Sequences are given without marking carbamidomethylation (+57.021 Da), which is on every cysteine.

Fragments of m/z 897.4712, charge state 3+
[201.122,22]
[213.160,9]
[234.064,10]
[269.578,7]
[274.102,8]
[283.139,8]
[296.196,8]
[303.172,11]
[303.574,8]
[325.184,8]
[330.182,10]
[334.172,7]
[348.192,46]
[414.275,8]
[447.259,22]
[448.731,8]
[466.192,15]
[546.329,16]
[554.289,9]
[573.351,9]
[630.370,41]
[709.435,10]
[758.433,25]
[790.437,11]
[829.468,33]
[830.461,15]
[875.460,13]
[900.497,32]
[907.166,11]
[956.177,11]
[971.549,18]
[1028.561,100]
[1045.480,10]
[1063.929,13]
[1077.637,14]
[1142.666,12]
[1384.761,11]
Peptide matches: no peptide assigned
Precursor neutral mass: 2689.392 Da

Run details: The origin of the sample is Homo sapiens. MS instrument: Q Exactive.